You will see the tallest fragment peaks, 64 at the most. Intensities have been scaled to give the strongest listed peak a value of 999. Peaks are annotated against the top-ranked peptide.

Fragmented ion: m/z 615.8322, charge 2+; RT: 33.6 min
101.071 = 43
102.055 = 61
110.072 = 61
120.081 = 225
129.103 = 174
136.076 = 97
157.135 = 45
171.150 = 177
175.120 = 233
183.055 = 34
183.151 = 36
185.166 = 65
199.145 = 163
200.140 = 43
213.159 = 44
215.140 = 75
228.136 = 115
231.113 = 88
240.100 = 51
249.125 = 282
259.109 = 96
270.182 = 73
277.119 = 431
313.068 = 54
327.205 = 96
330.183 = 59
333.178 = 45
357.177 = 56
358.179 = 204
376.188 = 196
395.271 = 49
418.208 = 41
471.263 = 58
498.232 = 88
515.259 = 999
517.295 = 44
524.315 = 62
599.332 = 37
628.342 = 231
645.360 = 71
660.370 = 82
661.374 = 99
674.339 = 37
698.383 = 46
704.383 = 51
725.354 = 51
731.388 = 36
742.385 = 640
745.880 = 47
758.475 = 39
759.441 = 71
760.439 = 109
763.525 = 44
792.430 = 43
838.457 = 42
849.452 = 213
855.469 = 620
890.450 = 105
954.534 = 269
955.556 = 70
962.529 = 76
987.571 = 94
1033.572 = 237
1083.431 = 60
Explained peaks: 515.26 [y5] | 742.39 [y7] | 855.47 [y8] | 277.12 [b2] | 249.13 [a2] | 954.53 [y9] | 175.12 [y1] | 628.34 [y6] | 120.08 [imm(F)] | 358.18 [b3-18] | 376.19 [b3] | 228.14 [internal LN] | 327.21 [internal VLN] | 259.11 [b2-18] | 498.23 [y5-17] | 185.17 [internal VL-28] | 102.06 [a1] | 471.26 [b4-18] | 725.35 [y7-17] | 698.38 [b6-18] | 213.16 [internal VL] | 200.14 [internal LN-28] | 418.21 [y4]
Top hit: EFVLNIPGADR
Confidence in the match: near certain
Other contenders: none close
Formula: C55H87N15O17
Monoisotopic mass: 1229.6404 Da
Precursor mass error: +7.6 ppm
Explained intensity: 62%
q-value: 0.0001
Source protein: Flavin reductase family protein (GFC01_08730, A0A6N7IS62)
Measured neutral mass: 1229.650 Da
Order not shown by the fragments: E1-F2, G8-D10
Looks chimeric with: VVALGFQLAEGK (2+, m/z 616.36): 199.15 [b2] | 270.18 [b3] | 333.18 [y3] | 517.30 [y5] | 645.36 [y6] | 792.43 [y7] | 849.45 [y8] | 962.53 [y9] | 1033.57 [y10]

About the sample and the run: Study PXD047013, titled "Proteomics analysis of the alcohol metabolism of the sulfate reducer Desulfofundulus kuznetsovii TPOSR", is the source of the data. The sample was sourced from Desulfofundulus sp. TPOSR. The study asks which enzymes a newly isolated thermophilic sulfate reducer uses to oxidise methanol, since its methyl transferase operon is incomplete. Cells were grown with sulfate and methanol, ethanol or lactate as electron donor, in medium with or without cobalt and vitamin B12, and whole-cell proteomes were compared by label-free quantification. Experimental condition: strain: TPOSR (DSM 110707); genome: GCF_011393055.1; material: cells; treatment: lactate (20 mM) as electron donor; time: mid-exponential phase. The digestion used trypsin. Instrument = Orbitrap Exploris 480; fragmentation = HCD.